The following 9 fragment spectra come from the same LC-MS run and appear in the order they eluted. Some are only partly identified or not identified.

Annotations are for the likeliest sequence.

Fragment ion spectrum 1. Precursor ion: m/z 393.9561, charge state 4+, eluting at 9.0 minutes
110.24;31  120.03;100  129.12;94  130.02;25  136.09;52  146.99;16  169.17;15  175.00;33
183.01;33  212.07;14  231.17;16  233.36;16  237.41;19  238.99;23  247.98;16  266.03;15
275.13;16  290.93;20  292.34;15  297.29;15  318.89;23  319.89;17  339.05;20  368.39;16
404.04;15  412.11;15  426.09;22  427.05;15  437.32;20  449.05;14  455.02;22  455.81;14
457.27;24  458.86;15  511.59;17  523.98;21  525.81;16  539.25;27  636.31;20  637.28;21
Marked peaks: 175.00 = y1 +R, 426.09 = y3 +NH, 539.25 = y4 +I, 636.31 = y5 +P, 110.24 = immonium H, 120.03 = immonium F
Leading candidate: FLQHHHHPINHR
Assignment confidence: confident, 98%
Competing matches: none close
PTMs: none; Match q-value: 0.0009

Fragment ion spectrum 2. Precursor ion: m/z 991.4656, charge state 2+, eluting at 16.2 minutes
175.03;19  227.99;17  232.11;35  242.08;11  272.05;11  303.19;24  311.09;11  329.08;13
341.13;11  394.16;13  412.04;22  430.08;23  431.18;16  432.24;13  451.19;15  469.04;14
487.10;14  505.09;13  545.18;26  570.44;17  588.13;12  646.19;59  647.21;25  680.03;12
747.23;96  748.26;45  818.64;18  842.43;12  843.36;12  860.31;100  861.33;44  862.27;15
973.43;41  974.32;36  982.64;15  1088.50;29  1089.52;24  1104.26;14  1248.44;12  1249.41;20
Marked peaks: 175.03 = y1 +R, 232.11 = y2 +G, 303.19 = y3 +A, 431.18 = y4 +Q, 545.18 = y5 +N, 646.19 = y6 +T, 747.23 = y7 +T, 860.31 = y8 +L, 973.43 = y9 +I, 1088.50 = y10 +D, 1248.44 = y11 +C(+57.02), 818.64 = y15++, 505.09 = b6, 842.43 = y8-H2O, 843.36 = y8-NH3, 227.99 = b3-H2O, 329.08 = b4-H2O, 430.08 = b5-H2O, 487.10 = b6-H2O, 588.13 = b7-H2O, 982.64 = precursor-H2O++, 647.21 = y6 iso1, 748.26 = y7 iso1, 861.33 = y8 iso1, 1089.52 = y10 iso1
Leading candidate: ASSTTGTQC(+57.02)DILTTNQAGR
Assignment confidence: confident, 99%
Competing matches: none close
PTMs: carbamidomethylation on C9; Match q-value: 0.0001

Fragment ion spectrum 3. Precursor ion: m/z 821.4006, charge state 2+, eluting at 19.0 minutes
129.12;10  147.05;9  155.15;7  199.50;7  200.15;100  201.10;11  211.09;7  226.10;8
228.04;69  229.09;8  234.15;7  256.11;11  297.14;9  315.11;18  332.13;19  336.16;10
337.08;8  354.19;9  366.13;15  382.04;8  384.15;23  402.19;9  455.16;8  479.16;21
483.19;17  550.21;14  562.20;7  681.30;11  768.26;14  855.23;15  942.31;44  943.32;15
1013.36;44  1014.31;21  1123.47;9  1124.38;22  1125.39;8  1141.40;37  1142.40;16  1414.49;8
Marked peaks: 147.05 = y1 +K, 332.13 = y3 +GQ, 479.16 = y4 +F, 550.21 = y5 +A, 681.30 = y6 +M, 768.26 = y7 +S, 855.23 = y8 +S, 942.31 = y9 +S, 1013.36 = y10 +A, 1141.40 = y11 +Q, 1414.49 = y14 +SSV, 228.04 = b2 +NI, 315.11 = b3 +S, 402.19 = b4 +S, 1123.47 = y11-H2O, 1124.38 = y11-NH3, 562.20 = y11-H2O++, 211.09 = b2-NH3, 297.14 = b3-H2O, 384.15 = b4-H2O, 483.19 = b5-H2O, 200.15 = a2, 1014.31 = y10 iso1, 1125.39 = y11-NH3 iso1, 1142.40 = y11 iso1
Leading candidate: NISSVQASSSMAFGQK
Assignment confidence: confident, 99%
Competing matches: none close
PTMs: none; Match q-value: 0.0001

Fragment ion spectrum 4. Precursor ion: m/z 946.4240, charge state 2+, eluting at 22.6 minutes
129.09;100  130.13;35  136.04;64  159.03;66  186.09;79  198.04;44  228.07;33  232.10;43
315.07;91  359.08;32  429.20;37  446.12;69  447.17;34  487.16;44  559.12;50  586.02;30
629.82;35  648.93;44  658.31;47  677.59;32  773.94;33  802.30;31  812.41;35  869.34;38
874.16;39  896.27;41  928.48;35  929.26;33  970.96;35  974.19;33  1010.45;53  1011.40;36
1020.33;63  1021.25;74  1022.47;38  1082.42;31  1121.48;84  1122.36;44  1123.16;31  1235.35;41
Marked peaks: 1020.33 = y8, 1121.48 = y9 +T, 186.09 = b2 +NA, 315.07 = b3 +E, 446.12 = b4 +M, 559.12 = b5 +L, 658.31 = b6 +V, 129.09 = y1-H2O, 1122.36 = y9 iso1
Leading candidate: NAEMLVITPC(+57.02)DEENEK
Assignment confidence: probable, 90%
Competing matches: none close
PTMs: carbamidomethylation on C10; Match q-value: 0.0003

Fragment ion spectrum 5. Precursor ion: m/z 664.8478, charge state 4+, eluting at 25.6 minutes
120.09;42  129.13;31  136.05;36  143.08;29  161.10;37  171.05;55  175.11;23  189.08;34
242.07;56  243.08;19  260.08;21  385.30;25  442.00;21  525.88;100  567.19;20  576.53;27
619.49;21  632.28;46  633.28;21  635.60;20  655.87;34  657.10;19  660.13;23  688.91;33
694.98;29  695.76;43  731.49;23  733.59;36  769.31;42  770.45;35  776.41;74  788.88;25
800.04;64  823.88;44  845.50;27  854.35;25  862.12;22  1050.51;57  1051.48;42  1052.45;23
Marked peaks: 175.11 = y1 +R, 632.28 = y6, 769.31 = y7 +H, 385.30 = y7++, 1050.51 = y10 +PAL, 525.88 = y10++, 576.53 = y11++ +T, 694.98 = y20+++, 733.59 = y21+++ +D, 776.41 = y23+++ +GA, 800.04 = y24+++ +A, 189.08 = b2 +TS, 260.08 = b3 +A, 171.05 = b2-H2O, 242.07 = b3-H2O, 161.10 = a2, 633.28 = y6 iso1, 1051.48 = y10 iso1
Leading candidate: TSAAGADGPAHEVVELTPALHSIGISR
Assignment confidence: probable, 90%
Competing matches: none close
PTMs: none; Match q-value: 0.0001

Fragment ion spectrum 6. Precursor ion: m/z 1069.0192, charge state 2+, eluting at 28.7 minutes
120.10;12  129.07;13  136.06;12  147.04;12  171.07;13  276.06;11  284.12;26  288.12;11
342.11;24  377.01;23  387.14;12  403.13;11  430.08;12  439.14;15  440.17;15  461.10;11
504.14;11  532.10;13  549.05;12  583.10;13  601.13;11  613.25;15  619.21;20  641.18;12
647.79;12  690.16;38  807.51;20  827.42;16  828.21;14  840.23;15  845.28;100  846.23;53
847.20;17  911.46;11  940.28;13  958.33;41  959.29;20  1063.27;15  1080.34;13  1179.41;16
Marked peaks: 147.04 = y1 +K, 690.16 = y6, 1080.34 = y9 +C(+57.02)ET, 1179.41 = y10 +V, 171.07 = b2 +AV, 284.12 = b3 +L, 845.28 = b9, 958.33 = b10 +L, 129.07 = y1-H2O, 1063.27 = y9-NH3, 827.42 = b9-H2O, 403.13 = a4, 120.10 = immonium F, 846.23 = b9 iso1, 959.29 = b10 iso1
Leading candidate: AVLFATGNALVC(+57.02)ETPEDAMK
Assignment confidence: probable, 90%
Competing matches: none close
PTMs: carbamidomethylation on C12; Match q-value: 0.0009

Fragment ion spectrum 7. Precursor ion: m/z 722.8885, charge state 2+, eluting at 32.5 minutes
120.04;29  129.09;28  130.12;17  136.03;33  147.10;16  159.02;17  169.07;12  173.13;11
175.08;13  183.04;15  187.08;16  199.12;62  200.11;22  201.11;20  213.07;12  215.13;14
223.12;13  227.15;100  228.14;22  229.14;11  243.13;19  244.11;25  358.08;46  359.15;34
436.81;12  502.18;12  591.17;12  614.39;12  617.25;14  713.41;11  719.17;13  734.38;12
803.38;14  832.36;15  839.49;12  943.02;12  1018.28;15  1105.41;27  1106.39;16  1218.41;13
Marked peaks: 147.10 = y1 +K, 591.17 = y5, 719.17 = y6 +Q, 832.36 = y7 +L, 1018.28 = y8 +W, 1105.41 = y9 +S, 1218.41 = y10 +L, 227.15 = b2 +LL, 129.09 = y1-H2O, 244.11 = y2-H2O, 199.12 = a2, 159.02 = immonium W, 1106.39 = y9 iso1
Leading candidate: LLLSWLQDVDDK
Assignment confidence: confident, 99%
Competing matches: none close
PTMs: none; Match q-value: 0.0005

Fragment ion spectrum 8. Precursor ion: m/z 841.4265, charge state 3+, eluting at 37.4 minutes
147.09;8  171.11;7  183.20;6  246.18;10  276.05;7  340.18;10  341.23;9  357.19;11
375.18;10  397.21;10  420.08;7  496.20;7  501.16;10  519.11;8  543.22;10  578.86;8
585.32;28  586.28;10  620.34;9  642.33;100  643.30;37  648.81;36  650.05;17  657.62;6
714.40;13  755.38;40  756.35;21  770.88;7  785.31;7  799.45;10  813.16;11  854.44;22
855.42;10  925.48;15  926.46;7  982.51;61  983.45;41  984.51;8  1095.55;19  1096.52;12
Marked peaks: 147.09 = y1 +K, 246.18 = y2 +V, 375.18 = y3 +E, 585.32 = y5 +PI, 642.33 = y6 +G, 755.38 = y7 +L, 854.44 = y8 +V, 925.48 = y9 +A, 982.51 = y10 +G, 1095.55 = y11 +I, 276.05 = b2 +C(+57.02)D, 420.08 = b4 +GS, 519.11 = b5 +V, 813.16 = b7 +MY, 543.22 = b10++ +SQG, 578.86 = b11++ +A, 657.62 = b13++ +TG, 714.40 = b14++ +L, 770.88 = b15++ +I, 799.45 = b16++ +G, 357.19 = y3-H2O, 501.16 = b5-H2O, 620.34 = b12-H2O++, 648.81 = b13-H2O++, 785.31 = a7, 586.28 = y5 iso1, 643.30 = y6 iso1, 756.35 = y7 iso1, 926.46 = y9 iso1, 983.45 = y10 iso1, 1096.52 = y11 iso1
Leading candidate: C(+57.02)DGSVMYSQGATGLIGAVLGPIEVK
Assignment confidence: confident, 99%
Competing matches: none close
PTMs: carbamidomethylation on C1; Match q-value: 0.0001

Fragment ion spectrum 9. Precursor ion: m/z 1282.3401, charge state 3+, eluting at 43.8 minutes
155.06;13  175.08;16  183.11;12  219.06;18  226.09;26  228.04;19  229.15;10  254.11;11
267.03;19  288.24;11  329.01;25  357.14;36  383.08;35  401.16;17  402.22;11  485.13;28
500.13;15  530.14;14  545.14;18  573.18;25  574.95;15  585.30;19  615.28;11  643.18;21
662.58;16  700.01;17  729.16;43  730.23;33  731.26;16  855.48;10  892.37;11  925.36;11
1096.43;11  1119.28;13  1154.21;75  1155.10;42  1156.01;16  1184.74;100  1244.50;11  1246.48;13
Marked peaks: 357.14 = y3 +PLK, 485.13 = y4 +K, 855.48 = y7 +EQL, 662.58 = y11++, 1154.21 = y20++, 1184.74 = y33+++, 530.14 = b5-H2O, 267.03 = a2, 1096.43 = y9 or y19-H2O++
Leading candidate: YMPGVEFLGATDSAVPC(+57.02)AMLLNLAQVLQEQLKPLK
Assignment confidence: possible, 60%
Competing matches: none close

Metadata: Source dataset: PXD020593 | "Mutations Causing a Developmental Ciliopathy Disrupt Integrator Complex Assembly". The study covers Drosophila melanogaster and Homo sapiens. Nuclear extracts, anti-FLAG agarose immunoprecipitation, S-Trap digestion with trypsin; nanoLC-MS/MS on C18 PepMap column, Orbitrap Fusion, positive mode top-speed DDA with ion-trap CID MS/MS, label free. Recorded for this sample: strain: S2. Proteins were subjected to digestion with trypsin. MS instrument: Orbitrap Fusion. Fragment masses are of low resolution, good to about 0.5 m/z.